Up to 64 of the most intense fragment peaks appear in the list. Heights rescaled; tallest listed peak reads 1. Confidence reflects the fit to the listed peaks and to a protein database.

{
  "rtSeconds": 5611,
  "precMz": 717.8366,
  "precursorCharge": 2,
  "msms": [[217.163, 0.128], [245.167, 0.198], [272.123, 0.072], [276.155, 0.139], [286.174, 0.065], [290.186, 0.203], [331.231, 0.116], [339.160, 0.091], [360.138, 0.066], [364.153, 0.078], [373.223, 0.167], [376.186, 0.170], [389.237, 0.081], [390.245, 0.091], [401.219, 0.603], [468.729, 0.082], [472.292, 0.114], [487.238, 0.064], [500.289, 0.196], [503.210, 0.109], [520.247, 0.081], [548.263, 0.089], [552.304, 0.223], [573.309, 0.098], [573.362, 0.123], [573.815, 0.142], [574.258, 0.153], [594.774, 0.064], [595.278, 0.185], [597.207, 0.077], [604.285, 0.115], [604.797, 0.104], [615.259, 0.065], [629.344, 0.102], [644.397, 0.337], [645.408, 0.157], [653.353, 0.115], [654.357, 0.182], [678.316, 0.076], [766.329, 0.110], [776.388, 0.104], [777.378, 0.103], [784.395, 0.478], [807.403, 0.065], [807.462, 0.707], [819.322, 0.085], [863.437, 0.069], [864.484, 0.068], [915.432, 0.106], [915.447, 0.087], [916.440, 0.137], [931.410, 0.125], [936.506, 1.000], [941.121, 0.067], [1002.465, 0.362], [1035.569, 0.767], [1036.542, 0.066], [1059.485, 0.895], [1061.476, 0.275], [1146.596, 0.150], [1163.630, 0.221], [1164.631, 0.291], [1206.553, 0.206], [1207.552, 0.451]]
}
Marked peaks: y2 at 276.155, b3 at 376.186, y3 at 389.237, b5 at 520.247, y4 at 552.304, y10-H2O^2 at 594.774, y10-NH3^2 at 595.278, y5 at 653.353, y6 at 784.395, y7 at 915.432, y8 at 1002.465, y9 at 1059.485, y10 at 1206.553
Call: DIFGSMMTYLEK
Est. probability: 0.99
Theoretical neutral mass: 1433.6571 Da; Explained intensity: 25%; Residues whose order the peaks leave open: D1-I2, E11-K12

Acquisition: Sample from Adineta vaga. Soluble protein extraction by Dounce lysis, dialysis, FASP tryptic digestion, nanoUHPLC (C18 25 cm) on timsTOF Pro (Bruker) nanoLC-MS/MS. Sample details: material: whole animal soluble protein extract. Protease for the digest: trypsin. Instrument | timsTOF Pro.